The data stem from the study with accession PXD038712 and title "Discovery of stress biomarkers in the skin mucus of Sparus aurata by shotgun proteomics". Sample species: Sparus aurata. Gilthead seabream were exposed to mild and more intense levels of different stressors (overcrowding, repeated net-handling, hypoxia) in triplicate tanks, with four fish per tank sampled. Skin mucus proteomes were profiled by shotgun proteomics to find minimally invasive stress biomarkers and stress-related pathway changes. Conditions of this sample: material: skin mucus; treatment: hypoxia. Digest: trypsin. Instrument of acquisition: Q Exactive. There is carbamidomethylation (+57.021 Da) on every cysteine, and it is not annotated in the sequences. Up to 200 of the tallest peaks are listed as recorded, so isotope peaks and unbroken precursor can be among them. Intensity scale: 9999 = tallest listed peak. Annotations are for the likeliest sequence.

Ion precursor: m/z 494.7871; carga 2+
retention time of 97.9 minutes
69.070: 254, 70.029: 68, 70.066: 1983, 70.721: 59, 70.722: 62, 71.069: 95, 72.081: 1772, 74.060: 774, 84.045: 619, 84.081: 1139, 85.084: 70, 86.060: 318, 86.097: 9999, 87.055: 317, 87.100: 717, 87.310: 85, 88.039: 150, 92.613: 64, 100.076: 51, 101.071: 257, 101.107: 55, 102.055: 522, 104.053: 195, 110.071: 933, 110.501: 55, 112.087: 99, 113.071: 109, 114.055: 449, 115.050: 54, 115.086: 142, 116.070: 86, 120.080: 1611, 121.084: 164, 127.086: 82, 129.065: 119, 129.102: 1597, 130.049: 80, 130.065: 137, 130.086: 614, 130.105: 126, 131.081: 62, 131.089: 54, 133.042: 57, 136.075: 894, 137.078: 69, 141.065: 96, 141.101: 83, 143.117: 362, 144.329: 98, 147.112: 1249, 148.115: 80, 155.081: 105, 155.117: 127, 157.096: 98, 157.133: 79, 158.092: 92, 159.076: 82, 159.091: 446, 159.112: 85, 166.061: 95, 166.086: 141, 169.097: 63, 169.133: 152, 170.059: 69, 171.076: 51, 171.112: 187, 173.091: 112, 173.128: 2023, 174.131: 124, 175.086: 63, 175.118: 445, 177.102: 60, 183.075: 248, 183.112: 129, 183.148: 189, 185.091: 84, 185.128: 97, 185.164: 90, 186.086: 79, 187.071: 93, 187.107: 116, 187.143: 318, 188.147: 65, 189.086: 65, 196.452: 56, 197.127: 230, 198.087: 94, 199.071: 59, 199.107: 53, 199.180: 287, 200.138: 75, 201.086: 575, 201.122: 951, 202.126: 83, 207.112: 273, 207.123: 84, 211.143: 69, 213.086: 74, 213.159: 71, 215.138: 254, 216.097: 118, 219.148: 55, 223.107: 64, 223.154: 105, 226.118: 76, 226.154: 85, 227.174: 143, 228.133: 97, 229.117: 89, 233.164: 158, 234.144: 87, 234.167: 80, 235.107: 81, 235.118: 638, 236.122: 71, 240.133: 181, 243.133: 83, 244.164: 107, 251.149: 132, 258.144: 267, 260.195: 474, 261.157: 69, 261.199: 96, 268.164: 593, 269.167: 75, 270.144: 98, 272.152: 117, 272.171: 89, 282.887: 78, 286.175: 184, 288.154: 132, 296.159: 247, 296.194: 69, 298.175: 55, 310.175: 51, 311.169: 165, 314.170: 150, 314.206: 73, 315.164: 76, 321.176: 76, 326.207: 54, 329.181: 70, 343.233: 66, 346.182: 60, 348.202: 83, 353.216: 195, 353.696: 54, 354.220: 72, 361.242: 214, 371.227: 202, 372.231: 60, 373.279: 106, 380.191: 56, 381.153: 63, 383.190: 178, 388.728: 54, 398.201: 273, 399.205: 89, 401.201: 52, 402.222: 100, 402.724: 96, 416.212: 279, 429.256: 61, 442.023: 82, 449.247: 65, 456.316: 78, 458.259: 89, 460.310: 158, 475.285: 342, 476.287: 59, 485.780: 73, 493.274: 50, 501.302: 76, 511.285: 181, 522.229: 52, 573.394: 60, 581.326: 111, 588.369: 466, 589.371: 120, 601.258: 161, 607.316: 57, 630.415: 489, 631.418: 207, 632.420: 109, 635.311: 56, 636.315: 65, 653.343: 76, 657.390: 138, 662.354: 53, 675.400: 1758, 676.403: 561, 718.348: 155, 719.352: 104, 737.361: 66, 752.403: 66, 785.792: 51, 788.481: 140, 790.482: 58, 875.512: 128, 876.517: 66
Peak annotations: 74.060 (imm(T)), 84.081 (imm(K-NH3)), 85.084 (imm(K-NH3) isotope), 86.060 (a1), 86.097 (imm(L/I)), 87.055 (imm(N)), 87.100 (imm(L/I) isotope), 101.107 (imm(K)), 114.055 (b1), 129.102 (y1-H2O), 130.086 (y1-NH3), 131.089 (y1-NH3 isotope), 147.112 (y1), 148.115 (y1 isotope), 173.091 (a2), 173.128 (internal SL-CO), 174.131 (internal SL-CO isotope), 183.075 (b2-H2O), 183.112 (internal SL-H2O), 187.143 (internal TI-CO), 188.147 (internal TI-CO isotope), 197.127 (internal TI-H2O), 198.087 (internal NT-H2O), 200.138 (internal LN-CO), 201.086 (b2), 201.122 (internal SL), 202.126 (internal SL isotope), 215.138 (internal TI), 216.097 (internal NT), 228.133 (internal LN), 260.195 (y2), 261.199 (y2 isotope), 270.144 (internal SLS-H2O), 286.175 (a3), 288.154 (internal SLS), 296.159 (b3-H2O), 296.194 (internal LSL-H2O), 311.169 (internal LNT-H2O), 314.170 (b3), 314.206 (internal LSL), 315.164 (internal SLN), 329.181 (internal LNT), 343.233 (y3-H2O), 361.242 (y3), 383.190 (b4-H2O), 401.201 (b4), 416.212 (internal SLNT), 429.256 (y8-H2O++), 458.259 (y4-NH3), 475.285 (y4), 476.287 (y4 isotope), 485.780 (prec-H2O++), 588.369 (y5), 589.371 (y5 isotope), 657.390 (y6-H2O), 675.400 (y6), 676.403 (y6 isotope), 788.481 (y7), 875.512 (y8), 876.517 (y8 isotope)
Interpretation: (ac)-ASLSLNTIK - very strong, 99%
Elemental formula: C43H77N11O15; Theoretical neutral mass: 987.5601 Da; Cleavages seen: 8 of 8; From protein: Acyl-coenzyme A thioesterase 13 (ACOT13, A0A671U2R4)